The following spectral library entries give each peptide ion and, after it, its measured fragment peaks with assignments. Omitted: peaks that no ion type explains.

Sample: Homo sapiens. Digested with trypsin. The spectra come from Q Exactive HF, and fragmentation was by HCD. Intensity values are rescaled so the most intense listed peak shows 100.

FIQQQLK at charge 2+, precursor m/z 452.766
m/z=84.045, int=6, assignment=Q-NH3 immonium
m/z=84.081, int=4, assignment=K-NH3 immonium
m/z=86.097, int=64, assignment=L/I immonium
m/z=101.071, int=13, assignment=Q immonium
m/z=120.081, int=100, assignment=F immonium
m/z=129.103, int=9, assignment=y1-H2O
m/z=130.086, int=6, assignment=y1-NH3
m/z=147.113, int=13, assignment=y1
m/z=233.165, int=91, assignment=a2
m/z=242.150, int=4, assignment=internal IQ
m/z=242.185, int=1, assignment=y2-H2O
m/z=257.125, int=9, assignment=internal QQ
m/z=260.198, int=5, assignment=y2
m/z=261.161, int=10, assignment=b2
m/z=371.227, int=6, assignment=y3-NH3
m/z=385.182, int=6, assignment=internal QQQ
m/z=388.256, int=6, assignment=y3
m/z=389.215, int=1, assignment=b3
m/z=498.268, int=4, assignment=internal IQQQ
m/z=499.285, int=8, assignment=y4-NH3
m/z=516.315, int=6, assignment=y4
m/z=627.348, int=20, assignment=y5-NH3
m/z=644.374, int=26, assignment=y5
m/z=757.452, int=6, assignment=y6
Probability: 99%

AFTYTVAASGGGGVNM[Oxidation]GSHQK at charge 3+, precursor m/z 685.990
m/z=147.113, int=20, assignment=y1
m/z=191.118, int=100, assignment=a2
m/z=219.112, int=51, assignment=b2
m/z=242.150, int=16, assignment=internal VAA
m/z=254.149, int=21, assignment=internal TVA-H2O
m/z=258.144, int=16, assignment=y2-NH3
m/z=272.162, int=32, assignment=internal TVA
m/z=302.149, int=38, assignment=b3-H2O
m/z=320.161, int=25, assignment=b3
m/z=343.199, int=20, assignment=internal TVAA
m/z=412.232, int=21, assignment=y3
m/z=556.281, int=29, assignment=y5
m/z=616.273, int=14, assignment=y13++
m/z=651.797, int=16, assignment=y14++
m/z=703.331, int=14, assignment=y6
m/z=753.367, int=32, assignment=y7-CH4SO
m/z=817.366, int=41, assignment=y7
m/z=1087.491, int=24, assignment=y11
m/z=1144.522, int=26, assignment=y12
m/z=1231.537, int=32, assignment=y13
m/z=1302.592, int=18, assignment=y14
m/z=1373.613, int=14, assignment=y15
Probability: 99%

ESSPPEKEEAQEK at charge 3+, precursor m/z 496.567
m/z=129.103, int=100, assignment=y1-H2O
m/z=130.087, int=35, assignment=y1-NH3
m/z=147.113, int=55, assignment=y1
m/z=189.088, int=8, assignment=a2
m/z=199.073, int=7, assignment=b2-H2O
m/z=217.081, int=11, assignment=b2
m/z=258.145, int=21, assignment=y2-H2O
m/z=276.155, int=12, assignment=y2
m/z=475.250, int=12, assignment=y4
m/z=484.238, int=7, assignment=internal PEKE
m/z=544.272, int=33, assignment=y9++
m/z=586.284, int=6, assignment=y5-H2O
m/z=592.798, int=19, assignment=y10++
m/z=604.294, int=12, assignment=y5
m/z=733.331, int=14, assignment=y6
m/z=861.434, int=24, assignment=y7
m/z=990.475, int=7, assignment=y8
m/z=1087.514, int=11, assignment=y9
Probability: 99%

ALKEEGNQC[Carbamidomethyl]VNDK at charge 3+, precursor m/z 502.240
m/z=129.103, int=100, assignment=y1-H2O
m/z=130.087, int=22, assignment=y1-NH3
m/z=133.043, int=7, assignment=C(cam) immonium
m/z=147.113, int=37, assignment=y1
m/z=157.134, int=58, assignment=a2
m/z=185.129, int=13, assignment=b2
m/z=230.076, int=6, assignment=internal ND
m/z=232.112, int=6, assignment=internal C[Carbamidomethyl]V-CO
m/z=240.133, int=13, assignment=internal KE-H2O
m/z=242.187, int=6, assignment=internal LK
m/z=244.130, int=5, assignment=y2-H2O
m/z=258.145, int=11, assignment=internal KE
m/z=260.105, int=4, assignment=internal C[Carbamidomethyl]V
m/z=262.139, int=27, assignment=y2
m/z=329.146, int=4, assignment=internal VND
m/z=359.156, int=13, assignment=y3-NH3
m/z=376.183, int=38, assignment=y3
m/z=424.253, int=3, assignment=b4-H2O
m/z=442.265, int=7, assignment=b4
m/z=444.208, int=4, assignment=internal KEEG
m/z=475.252, int=29, assignment=y4
m/z=571.309, int=4, assignment=b5
m/z=618.258, int=5, assignment=y5-NH3
m/z=628.330, int=8, assignment=b6
m/z=635.282, int=20, assignment=y5
m/z=652.281, int=4, assignment=y11-NH3++
m/z=746.316, int=8, assignment=y6-NH3
m/z=763.342, int=4, assignment=y6
Probability: 99%

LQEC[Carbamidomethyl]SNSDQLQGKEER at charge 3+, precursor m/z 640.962
m/z=133.043, int=13, assignment=C(cam) immonium
m/z=175.120, int=29, assignment=y1
m/z=202.083, int=6, assignment=internal SN
m/z=214.156, int=5, assignment=a2
m/z=225.124, int=51, assignment=b2-NH3
m/z=242.150, int=100, assignment=b2
m/z=248.071, int=5, assignment=internal C[Carbamidomethyl]S
m/z=258.109, int=16, assignment=internal QE
m/z=272.072, int=15, assignment=internal EC[Carbamidomethyl]-H2O
m/z=290.080, int=19, assignment=internal EC[Carbamidomethyl]
m/z=304.162, int=52, assignment=y2
m/z=371.194, int=16, assignment=b3
m/z=404.141, int=4, assignment=internal SNSD
m/z=433.206, int=50, assignment=y3
m/z=485.752, int=5, assignment=y8-NH3++
m/z=494.266, int=12, assignment=y8++
m/z=561.304, int=11, assignment=y4
m/z=595.298, int=18, assignment=y10++
m/z=618.323, int=90, assignment=y5
m/z=652.315, int=16, assignment=y11++
m/z=687.324, int=4, assignment=y12-NH3++
m/z=687.829, int=4, assignment=y12-NH3++ 13C
m/z=695.835, int=37, assignment=y12++
m/z=728.371, int=5, assignment=y6-H2O
m/z=729.357, int=24, assignment=y6-NH3
m/z=746.379, int=71, assignment=y6
m/z=767.340, int=13, assignment=y13-NH3++
m/z=775.848, int=35, assignment=y13++
m/z=776.351, int=38, assignment=y13++ 13C
m/z=831.363, int=26, assignment=y14-H2O++
m/z=831.863, int=30, assignment=y14-NH3++
m/z=840.371, int=76, assignment=y14++
m/z=859.465, int=46, assignment=y7
m/z=895.893, int=29, assignment=y15-NH3++
m/z=916.349, int=6, assignment=b8-H2O
m/z=934.353, int=5, assignment=b8
m/z=970.495, int=12, assignment=y8-NH3
m/z=987.523, int=31, assignment=y8
m/z=1085.524, int=4, assignment=y9-NH3
m/z=1102.542, int=28, assignment=y9
m/z=1189.584, int=27, assignment=y10
m/z=1286.593, int=6, assignment=y11-NH3
m/z=1303.621, int=14, assignment=y11
m/z=1390.663, int=16, assignment=y12
Probability: 99%